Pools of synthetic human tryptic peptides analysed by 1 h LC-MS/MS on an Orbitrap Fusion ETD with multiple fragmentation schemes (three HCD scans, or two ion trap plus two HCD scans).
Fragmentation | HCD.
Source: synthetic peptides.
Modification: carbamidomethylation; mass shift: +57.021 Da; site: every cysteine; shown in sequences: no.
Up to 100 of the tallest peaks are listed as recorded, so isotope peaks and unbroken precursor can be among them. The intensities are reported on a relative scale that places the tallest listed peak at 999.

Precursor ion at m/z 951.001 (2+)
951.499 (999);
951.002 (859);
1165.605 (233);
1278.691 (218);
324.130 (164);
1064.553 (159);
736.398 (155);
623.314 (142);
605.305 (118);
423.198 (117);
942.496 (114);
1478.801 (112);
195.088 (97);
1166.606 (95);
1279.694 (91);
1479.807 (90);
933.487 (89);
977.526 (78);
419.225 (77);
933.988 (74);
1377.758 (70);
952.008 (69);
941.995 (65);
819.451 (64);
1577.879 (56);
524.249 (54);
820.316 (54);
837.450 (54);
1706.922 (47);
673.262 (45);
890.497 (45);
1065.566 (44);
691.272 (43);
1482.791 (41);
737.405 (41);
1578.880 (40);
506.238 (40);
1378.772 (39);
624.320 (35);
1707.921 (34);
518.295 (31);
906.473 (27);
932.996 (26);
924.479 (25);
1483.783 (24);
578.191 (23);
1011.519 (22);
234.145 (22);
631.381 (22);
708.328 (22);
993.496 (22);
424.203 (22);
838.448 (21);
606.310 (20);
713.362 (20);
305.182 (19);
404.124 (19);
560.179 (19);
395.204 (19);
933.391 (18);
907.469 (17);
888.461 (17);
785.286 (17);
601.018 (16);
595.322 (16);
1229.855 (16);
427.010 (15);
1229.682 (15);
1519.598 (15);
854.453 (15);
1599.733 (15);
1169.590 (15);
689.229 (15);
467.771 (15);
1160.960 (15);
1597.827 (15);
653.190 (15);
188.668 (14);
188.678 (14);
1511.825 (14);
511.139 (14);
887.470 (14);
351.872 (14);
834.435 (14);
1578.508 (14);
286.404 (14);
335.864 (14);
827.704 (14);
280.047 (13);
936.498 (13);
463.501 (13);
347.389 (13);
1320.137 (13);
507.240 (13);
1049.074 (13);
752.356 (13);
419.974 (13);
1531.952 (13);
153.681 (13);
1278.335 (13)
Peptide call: GHEVTVLTSSASTLVNASK
How sure: 99%
Alternatives: none
Monoisotopic mass: 1899.9902 Da
Share of listed intensity explained: 84%
Precursor neutral mass: 1899.987 Da
Peak annotations: 234.145 y2, 305.182 y3, 419.225 y4, 518.295 y5, 631.381 y6, 819.451 y8, 890.497 y9, 977.526 y10, 1064.553 y11, 1165.605 y12, 1278.691 y13, 1377.758 y14, 1478.801 y15, 1577.879 y16, 1706.922 y17, 195.088 b2, 324.130 b3, 423.198 b4, 524.249 b5, 623.314 b6, 736.398 b7, 837.450 b8, 924.479 b9, 1011.519 b10, 1169.590 b12, 1482.791 b15, 834.435 b17^2, 506.238 b5-H2O, 605.305 b6-H2O, 906.473 b9-H2O, 993.496 b10-H2O, 395.204 a4, 595.322 a6, 941.995 precursor-H2O^2, 942.496 precursor-NH3^2, 951.002 precursor^2, 424.203 b4 13C, 507.240 b5-H2O 13C, 606.310 b6-H2O 13C, 624.320 b6 13C, 737.405 b7 13C, 838.448 b8 13C, 907.469 b9-H2O 13C, 951.499 precursor^2 13C, 952.008 precursor^2 13C2, 1065.566 y11 13C, 1166.606 y12 13C, 1279.694 y13 13C, 1378.772 y14 13C, 1479.807 y15 13C, 1483.783 b15 13C, 1578.880 y16 13C, 1707.921 y17 13C